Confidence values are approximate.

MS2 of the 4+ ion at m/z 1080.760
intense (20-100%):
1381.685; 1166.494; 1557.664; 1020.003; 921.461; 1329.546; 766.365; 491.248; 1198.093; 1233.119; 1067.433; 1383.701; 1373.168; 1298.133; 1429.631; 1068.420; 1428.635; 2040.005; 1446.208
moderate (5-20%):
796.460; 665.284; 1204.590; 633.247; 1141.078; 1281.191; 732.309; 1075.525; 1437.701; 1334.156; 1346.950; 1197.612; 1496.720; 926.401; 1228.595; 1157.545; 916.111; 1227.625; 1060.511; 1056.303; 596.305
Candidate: NSMYHVGDYVYVEPAEANLQPHIVC(+57.02)IERLWEDSAGEK isolated at M+1
Assignment confidence: strong, 90%
Calculated monoisotopic mass: 4318.0099 Da
Share of listed intensity explained: 66%
Protein: Protein polybromo-1 (PBRM1, Q86U86)
Location: 955-991
Organism: Homo sapiens
Observed mass: 4319.011 Da (M+1 peak)
Residues whose order the peaks leave open: N1-H5, G7-Y9, P14-E16, N18-Q20, P21-D32, S33-K37
Ions assigned: y24^2+ (1381.685), b10 (1166.494), b13 (1557.664), y17^2+ (1020.003), y24^3+ (921.461), b11 (1329.546), y5 (491.248), y21^2+ (1233.119), b9 (1067.433), y24-17^2+ (1373.168), b12 M+1 (1429.631), b12 (1428.635), y25^2+ (1446.208), b11^2+ (665.284), b5 (633.247), b6 (732.309), y18-17^2+ (1075.525), y25-17^2+ (1437.701), y20^2+ (1197.612), int PAEANL (596.305)

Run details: Sample source (organism): Homo sapiens. The sample: strain: U2OS; treatment: untreated; time: 0 h; extract: His10-SUMO-2 conjugate purification (denaturing). Enzymatic digestion was performed using trypsin. Ion dissociation was performed by HCD.